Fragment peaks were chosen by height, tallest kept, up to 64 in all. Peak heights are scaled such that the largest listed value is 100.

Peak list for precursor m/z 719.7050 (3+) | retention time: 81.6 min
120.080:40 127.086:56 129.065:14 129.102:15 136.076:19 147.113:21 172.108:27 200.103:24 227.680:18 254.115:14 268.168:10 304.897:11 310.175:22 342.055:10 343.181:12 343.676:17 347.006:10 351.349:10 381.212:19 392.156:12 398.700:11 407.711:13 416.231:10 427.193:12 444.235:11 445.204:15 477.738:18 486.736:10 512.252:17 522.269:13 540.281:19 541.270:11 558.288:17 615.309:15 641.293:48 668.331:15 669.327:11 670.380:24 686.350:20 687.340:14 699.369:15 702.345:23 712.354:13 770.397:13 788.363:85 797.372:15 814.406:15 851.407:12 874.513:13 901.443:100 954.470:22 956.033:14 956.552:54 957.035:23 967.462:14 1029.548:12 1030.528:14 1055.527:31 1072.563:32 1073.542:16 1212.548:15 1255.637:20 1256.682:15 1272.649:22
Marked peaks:
147.113	y1+ +K
310.175	y2+ +Y
381.212	y3+ +A
512.252	y4+ +M
641.293	y5+ +E
788.363	y6+ +F
901.443	y7+ +L
1072.563	y8+ +K[Carbamyl]
1272.649	y10+ +SL
200.103	b2+ +QA
445.204	b5+ +ASS
558.288	b6+ +L
686.350	b7+ +Q
814.406	b8+ +Q
129.102	y1-H2O+
1055.527	y8-NH3+
1255.637	y10-NH3+
254.115	b3-NH3+
427.193	b5-H2O+
540.281	b6-H2O+
541.270	b6-NH3+
668.331	b7-H2O+
669.327	b7-NH3+
797.372	b8-NH3+
954.470	b10-H2O+
172.108	a2+
120.080	F immonium
136.076	Y immonium
Best candidate: QAASSLQQASLK[Carbamyl]LFEMAYK
Confidence: 0.90
Close rivals: nothing close
Modifications: carbamylation on K12
Elemental formula: C95H153N25O30S
Theoretical neutral mass: 2156.0936 Da
Share of listed intensity explained: 55%
Cleavages seen: 14 of 18
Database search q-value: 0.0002
From protein: Stress-70 protein, mitochondrial (HSPA9, P38646)

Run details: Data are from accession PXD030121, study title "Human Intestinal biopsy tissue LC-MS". The biological source of the sample is Homo sapiens. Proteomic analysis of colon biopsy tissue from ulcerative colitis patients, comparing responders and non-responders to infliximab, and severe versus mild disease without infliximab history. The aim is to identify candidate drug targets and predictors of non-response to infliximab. Experimental condition: material: colon biopsy tissue; clinical group: severe ulcerative colitis; treatment: none (no infliximab history). Proteins were subjected to digestion with trypsin. Data were collected with HCD fragmentation on Orbitrap Exploris 480.